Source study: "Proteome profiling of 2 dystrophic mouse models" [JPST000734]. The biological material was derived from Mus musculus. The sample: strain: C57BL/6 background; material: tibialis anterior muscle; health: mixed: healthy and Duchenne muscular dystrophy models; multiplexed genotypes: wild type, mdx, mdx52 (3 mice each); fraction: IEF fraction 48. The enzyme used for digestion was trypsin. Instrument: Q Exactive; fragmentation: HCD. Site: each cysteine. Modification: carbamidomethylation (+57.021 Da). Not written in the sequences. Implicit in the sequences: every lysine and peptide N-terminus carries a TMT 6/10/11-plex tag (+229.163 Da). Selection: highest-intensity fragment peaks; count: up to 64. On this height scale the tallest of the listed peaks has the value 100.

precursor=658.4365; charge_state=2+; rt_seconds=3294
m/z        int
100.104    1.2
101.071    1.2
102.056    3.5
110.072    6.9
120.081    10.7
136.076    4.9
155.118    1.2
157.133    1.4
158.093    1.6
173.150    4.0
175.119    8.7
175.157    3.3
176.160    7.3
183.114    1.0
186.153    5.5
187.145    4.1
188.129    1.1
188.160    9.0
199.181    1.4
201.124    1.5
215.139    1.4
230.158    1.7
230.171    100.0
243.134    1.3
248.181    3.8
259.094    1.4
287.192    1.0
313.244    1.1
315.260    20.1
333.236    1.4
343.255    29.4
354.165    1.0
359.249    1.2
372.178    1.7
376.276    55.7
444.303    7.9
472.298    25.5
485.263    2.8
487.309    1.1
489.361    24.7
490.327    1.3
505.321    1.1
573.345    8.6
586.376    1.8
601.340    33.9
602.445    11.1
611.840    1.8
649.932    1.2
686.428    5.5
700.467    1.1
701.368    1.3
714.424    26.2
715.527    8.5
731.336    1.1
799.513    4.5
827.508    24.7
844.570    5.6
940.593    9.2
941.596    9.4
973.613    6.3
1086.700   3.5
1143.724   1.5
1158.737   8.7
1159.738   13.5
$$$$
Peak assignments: {"102.06": "imm. E", "215.14": "int. EL-CO", "230.17": "tag ion", "243.13": "int. EL", "259.09": "int. EE", "315.26": "a1", "343.26": "b1", "354.17": "int. EEL-H2O", "359.25": "y1-NH3", "372.18": "int. EEL", "376.28": "y1", "444.30": "a2", "472.30": "b2", "485.26": "int. EELL", "487.31": "y6++", "489.36": "y2", "573.35": "a3", "601.34": "b3", "602.45": "y3", "686.43": "a4", "714.42": "b4", "715.53": "y4", "799.51": "a5", "827.51": "b5", "844.57": "y5", "940.59": "b6", "941.60": "b6 iso1", "973.61": "y6"}
Candidate: LEELLIK (confidence 25%); else LEELLLK (confidence 25%); else LEEILIK (confidence 25%); else IEEILLK (confidence 25%)
I/L variants: identical fragment masses.